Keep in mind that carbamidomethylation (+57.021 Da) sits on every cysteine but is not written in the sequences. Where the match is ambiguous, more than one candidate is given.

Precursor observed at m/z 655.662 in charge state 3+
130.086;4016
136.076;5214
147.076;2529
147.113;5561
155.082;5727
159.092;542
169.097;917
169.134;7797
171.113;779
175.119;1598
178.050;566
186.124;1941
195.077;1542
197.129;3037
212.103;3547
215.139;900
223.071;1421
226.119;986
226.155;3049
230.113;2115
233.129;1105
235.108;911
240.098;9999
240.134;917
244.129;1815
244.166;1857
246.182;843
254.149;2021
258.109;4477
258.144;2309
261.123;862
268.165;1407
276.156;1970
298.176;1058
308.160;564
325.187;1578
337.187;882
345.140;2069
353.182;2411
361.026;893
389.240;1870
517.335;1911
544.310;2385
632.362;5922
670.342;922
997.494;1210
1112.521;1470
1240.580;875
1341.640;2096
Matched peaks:
147.113	y1 +K
276.156	y2 +E
389.240	y3 +L
517.335	y4 +K
632.362	y5 +D
997.494	y7 +FW[Dioxidation]
1112.521	y8 +D
1240.580	y9 +Q
1341.640	y10 +T
258.109	b2 +EQ
130.086	y1-NH3
258.144	y2-H2O
240.098	b2-H2O
353.182	b3-H2O
230.113	a2
155.082	int(GP)
169.134	int(PV-CO)
171.113	int(LG)
197.129	int(PV)
244.129	int(DK)
254.149	int(GPV)
268.165	int(LGP)
298.176	int(PVT)
345.140	int(TQD)
159.092	imm. W
Peptide call: EQLGPVTQDFW[Dioxidation]DKLEK
Match probability: 90%
Lower-ranked matches: none close
Modifications: dioxidation on W11
Formula: C88H133N21O30
Intensity explained: 66%
Cleavages seen: 10 of 15
From protein: Apolipoprotein A-I (APOA1, A0A9L0RR06)
Position in protein: 85-100
Measured neutral mass: 1963.964 Da
Order not shown by the fragments: E1-Q2, L3-V6, F10-W11

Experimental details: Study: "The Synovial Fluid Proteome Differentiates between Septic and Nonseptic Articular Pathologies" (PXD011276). The specimen is from Equus caballus. Synovial fluid treated with hyaluronidase, low-abundance proteins enriched with ProteoMiner beads, on-bead trypsin digestion with RapiGest; nano-LC C18 2 h gradient, Q Exactive HF positive DDA top12 HCD; Progenesis QI label-free quantification. Sample details: material: synovial fluid; health: healthy; collection: post mortem, abattoir; extract: ProteoMiner low-abundance protein enrichment, on-bead tryptic digest. Protein cleavage by trypsin.